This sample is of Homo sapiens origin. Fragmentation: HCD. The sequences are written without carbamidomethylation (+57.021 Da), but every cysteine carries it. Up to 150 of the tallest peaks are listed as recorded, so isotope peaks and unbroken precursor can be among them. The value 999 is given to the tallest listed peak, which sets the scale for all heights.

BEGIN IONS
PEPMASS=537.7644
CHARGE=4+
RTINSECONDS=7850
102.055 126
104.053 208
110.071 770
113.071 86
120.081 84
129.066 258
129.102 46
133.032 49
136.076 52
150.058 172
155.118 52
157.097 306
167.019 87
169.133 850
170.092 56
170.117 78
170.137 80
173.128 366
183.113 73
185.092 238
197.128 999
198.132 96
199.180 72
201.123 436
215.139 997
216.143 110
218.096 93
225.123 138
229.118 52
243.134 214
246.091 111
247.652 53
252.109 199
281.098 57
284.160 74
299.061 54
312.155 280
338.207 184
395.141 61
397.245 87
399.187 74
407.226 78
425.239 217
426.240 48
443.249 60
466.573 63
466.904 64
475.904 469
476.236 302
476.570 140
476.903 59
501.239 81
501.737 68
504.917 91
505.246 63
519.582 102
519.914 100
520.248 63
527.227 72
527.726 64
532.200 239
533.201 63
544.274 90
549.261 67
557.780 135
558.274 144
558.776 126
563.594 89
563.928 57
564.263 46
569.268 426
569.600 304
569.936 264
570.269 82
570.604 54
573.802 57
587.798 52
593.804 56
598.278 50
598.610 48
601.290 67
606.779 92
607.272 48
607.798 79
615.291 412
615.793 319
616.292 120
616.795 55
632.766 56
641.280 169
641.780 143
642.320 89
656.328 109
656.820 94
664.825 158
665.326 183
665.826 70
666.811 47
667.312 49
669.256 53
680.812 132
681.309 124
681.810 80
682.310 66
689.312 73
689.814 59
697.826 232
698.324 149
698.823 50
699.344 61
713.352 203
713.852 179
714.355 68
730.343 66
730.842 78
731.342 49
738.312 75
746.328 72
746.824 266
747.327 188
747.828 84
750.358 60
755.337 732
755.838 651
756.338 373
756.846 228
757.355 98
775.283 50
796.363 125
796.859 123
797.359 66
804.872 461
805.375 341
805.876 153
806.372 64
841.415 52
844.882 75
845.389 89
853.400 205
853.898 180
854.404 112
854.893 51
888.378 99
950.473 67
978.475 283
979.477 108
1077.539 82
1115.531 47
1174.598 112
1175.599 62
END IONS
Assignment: EILSPVDIIDRNNHHNMM
Posterior probability: 0.99
PTMs: none
Error: +1.5 ppm
Explained intensity: 48%
Bonds covered: 13 of 17
Protein: Phospholipid phosphatase 3 (PLPP3, O14495)
Measured neutral mass: 2147.028 Da
Stretches of unproven order: E1-I2, I9-D10, R11-N13
Peaks accounted for: 102.055 (a1) | 104.053 (immonium M) | 110.071 (immonium H) | 150.058 (y1) | 215.139 (a2) | 216.143 (a2 13C) | 225.123 (b2-H2O) | 243.134 (b2) | 281.098 (y2) | 284.160 (internal-SPV) | 312.155 (internal-PVD) | 338.207 (b3-H2O) | 395.141 (y3) | 397.245 (internal-LSPV) | 399.187 (internal-SPVD) | 425.239 (b4-H2O) | 426.240 (b4-H2O 13C) | 443.249 (b4) | 527.227 (y8^2+) | 527.726 (y8^2+ 13C) | 532.200 (y4) | 533.201 (y4 13C) | 569.268 (y14^3+) | 569.600 (y14^3+ 13C) | 569.936 (y14^3+ 13C2) | 570.269 (y14^3+ 13C3) | 598.278 (y15^3+) | 598.610 (y15^3+ 13C) | 632.766 (y10-NH3^2+) | 641.280 (y10^2+) | 641.780 (y10^2+ 13C) | 669.256 (y5) | 689.312 (y11-NH3^2+) | 689.814 (y11-NH3^2+ 13C) | 697.826 (y11^2+) | 698.324 (y11^2+ 13C) | 698.823 (y11^2+ 13C2) | 746.328 (y12-H2O^2+) | 746.824 (y12-NH3^2+) | 747.327 (y12-NH3^2+ 13C) | 747.828 (y12-NH3^2+ 13C2) | 755.337 (y12^2+) | 755.838 (y12^2+ 13C) | 756.338 (y12^2+ 13C2) | 756.846 (y12^2+ 13C3) | 796.363 (y13-NH3^2+) | 796.859 (y13-NH3^2+ 13C) | 797.359 (y13-NH3^2+ 13C2) | 804.872 (y13^2+) | 805.375 (y13^2+ 13C) | 805.876 (y13^2+ 13C2) | 806.372 (y13^2+ 13C3) | 844.882 (y14-NH3^2+) | 845.389 (y14-NH3^2+ 13C) | 853.400 (y14^2+) | 853.898 (y14^2+ 13C) | 854.404 (y14^2+ 13C2)